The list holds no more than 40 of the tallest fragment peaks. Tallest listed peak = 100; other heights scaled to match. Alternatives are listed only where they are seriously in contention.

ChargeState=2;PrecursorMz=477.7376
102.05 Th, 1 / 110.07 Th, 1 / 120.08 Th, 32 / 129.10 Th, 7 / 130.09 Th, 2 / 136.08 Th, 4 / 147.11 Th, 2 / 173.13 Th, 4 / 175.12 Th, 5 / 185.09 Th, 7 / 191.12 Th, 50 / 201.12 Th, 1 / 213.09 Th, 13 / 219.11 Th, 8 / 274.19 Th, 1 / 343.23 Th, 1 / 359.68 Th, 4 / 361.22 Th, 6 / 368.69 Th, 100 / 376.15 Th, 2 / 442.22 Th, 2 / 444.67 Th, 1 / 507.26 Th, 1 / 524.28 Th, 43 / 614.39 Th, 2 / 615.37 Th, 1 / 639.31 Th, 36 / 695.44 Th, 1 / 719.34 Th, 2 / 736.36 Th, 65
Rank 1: AFPDYSVR (almost certain, 99%)
PTMs: none
Chemical formula: C44H63N11O13
Calculated monoisotopic mass: 953.4607 Da
Precursor mass error: -0.0 ppm
Cleavages seen: 7 of 7
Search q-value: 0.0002
Order not fixed by the main ion series: none
Marked peaks:
m/z 120.08: immonium F
m/z 136.08: immonium Y
m/z 175.12: y(1)
m/z 185.09: PD-CO internal
m/z 191.12: a(2)
m/z 213.09: PD internal
m/z 219.11: b(2)
m/z 274.19: y(2)
m/z 359.68: y(6)-H2O++
m/z 361.22: y(3)
m/z 368.69: y(6)++
m/z 376.15: PDY internal
m/z 442.22: y(7)++
m/z 524.28: y(4)
m/z 639.31: y(5)
m/z 719.34: y(6)-NH3
m/z 736.36: y(6)

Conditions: Conditions of this sample: material: cell lysate; treatment: vehicle (DMSO); time: 4 h. Enzymatic digestion was performed using trypsin. Mass spectrometer: Orbitrap Fusion.